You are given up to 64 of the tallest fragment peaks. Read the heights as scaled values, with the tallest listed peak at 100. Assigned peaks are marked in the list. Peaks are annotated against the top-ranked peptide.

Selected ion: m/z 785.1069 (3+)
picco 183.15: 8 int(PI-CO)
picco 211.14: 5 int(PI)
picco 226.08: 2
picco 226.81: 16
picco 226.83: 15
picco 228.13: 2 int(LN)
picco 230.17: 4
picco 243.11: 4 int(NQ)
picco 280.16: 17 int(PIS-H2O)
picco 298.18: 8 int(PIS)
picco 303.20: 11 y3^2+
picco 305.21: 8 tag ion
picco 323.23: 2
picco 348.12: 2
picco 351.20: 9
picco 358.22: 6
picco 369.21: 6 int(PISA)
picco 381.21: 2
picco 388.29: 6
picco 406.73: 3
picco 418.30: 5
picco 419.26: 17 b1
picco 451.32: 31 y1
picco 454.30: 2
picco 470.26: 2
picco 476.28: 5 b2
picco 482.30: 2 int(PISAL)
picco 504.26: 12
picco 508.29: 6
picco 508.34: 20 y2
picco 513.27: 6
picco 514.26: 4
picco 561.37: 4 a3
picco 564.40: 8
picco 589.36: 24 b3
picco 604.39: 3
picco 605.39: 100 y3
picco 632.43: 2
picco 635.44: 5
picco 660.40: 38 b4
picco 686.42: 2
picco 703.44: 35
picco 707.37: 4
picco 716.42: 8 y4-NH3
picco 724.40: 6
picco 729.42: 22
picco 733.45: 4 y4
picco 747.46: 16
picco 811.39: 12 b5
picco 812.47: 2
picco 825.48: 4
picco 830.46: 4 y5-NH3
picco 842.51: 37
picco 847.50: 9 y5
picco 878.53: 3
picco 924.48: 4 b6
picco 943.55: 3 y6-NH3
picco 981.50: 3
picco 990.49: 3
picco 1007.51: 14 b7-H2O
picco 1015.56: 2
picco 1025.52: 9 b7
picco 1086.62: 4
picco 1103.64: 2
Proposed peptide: (+304.21)-NGLAC(+47.98)ITPISALNQPGK(+304.21) (confidence 0.90)
Mods: a TMTpro tag on the N-terminus, trioxidation on C5 and a TMTpro tag on K17 | Precursor error: +0.9 ppm | Explained intensity: 59% | Backbone bonds with an ion: 12 of 16 | Measured neutral mass: 2352.299 Da

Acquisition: The digest was prepared with trypsin. Note that the instrument was Orbitrap Fusion Lumos.